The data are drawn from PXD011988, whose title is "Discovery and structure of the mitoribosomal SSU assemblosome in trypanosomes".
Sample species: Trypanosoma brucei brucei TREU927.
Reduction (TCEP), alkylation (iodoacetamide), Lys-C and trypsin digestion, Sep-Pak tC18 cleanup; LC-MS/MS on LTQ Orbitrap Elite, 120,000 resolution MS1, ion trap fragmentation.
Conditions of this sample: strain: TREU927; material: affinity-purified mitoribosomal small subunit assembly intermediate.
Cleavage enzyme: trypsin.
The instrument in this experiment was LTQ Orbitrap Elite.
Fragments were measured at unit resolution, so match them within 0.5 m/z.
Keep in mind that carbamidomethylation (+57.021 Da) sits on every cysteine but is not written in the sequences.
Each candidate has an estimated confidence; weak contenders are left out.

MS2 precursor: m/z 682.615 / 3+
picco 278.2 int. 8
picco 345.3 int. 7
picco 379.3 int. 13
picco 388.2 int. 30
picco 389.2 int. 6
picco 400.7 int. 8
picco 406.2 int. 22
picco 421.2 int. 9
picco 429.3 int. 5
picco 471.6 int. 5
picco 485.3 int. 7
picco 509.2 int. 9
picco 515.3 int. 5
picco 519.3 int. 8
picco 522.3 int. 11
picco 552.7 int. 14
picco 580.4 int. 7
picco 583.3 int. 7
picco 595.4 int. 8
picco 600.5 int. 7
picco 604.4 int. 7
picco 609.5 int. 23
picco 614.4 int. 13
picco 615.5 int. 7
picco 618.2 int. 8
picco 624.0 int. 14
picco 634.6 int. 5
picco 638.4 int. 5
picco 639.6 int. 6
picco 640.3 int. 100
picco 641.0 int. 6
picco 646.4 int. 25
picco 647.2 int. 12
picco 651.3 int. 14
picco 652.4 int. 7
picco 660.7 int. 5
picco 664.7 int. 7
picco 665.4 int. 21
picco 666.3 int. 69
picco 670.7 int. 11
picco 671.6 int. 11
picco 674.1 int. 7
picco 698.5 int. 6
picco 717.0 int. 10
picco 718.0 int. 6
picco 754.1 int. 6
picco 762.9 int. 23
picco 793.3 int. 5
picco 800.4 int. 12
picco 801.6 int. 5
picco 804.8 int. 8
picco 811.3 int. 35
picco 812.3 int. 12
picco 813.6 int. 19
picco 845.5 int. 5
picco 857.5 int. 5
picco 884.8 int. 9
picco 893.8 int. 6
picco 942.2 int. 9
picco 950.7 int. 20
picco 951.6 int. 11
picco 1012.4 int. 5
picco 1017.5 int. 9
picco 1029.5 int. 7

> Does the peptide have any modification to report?
No modification to report.

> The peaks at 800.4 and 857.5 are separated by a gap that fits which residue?
Observed 57.1, residue mass 57.0, matched to glycine (G).

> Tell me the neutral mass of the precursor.
Multiplying (m/z − 1.00728) by 3 gives a neutral mass of 2044.823 Da.

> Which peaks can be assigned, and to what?
400.7 b6++, 406.2 y6++, 421.2 y3+, 429.3 b7++, 485.3 b4+, 509.2 b8++, 515.3 y8++, 522.3 y4+, 552.7 b9++, 595.4 y9++, 609.5 b10-H2O++, 614.4 b5+, 615.5 b5+ isotope, 618.2 b10++, 624.0 y10++, 651.3 y5+, 652.4 y5+ isotope, 698.5 b11++, 717.0 y11++, 762.9 b12++, 793.3 y6-H2O+, 800.4 b6+, 801.6 b6+ isotope, 811.3 y6+, 812.3 y6+ isotope, 813.6 b13++, 845.5 y13++, 857.5 b7+, 950.7 b15++, 1012.4 y8-NH3+, 1017.5 b8+, 1029.5 y8+

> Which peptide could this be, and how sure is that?
* RTVQEWGCSMCETCNK	99%

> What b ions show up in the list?
b4, b5, b6, b7, b8, b9, b10, b11, b12, b13 and b15.

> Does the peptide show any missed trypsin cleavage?
1, C-terminal to R1.

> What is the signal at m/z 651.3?
m/z 651.3 is labelled y5+, which refers to the last 5 residues (ETCNK), charge 1+.

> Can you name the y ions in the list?
y3, y4, y5, y6, y8, y9, y10, y11 and y13.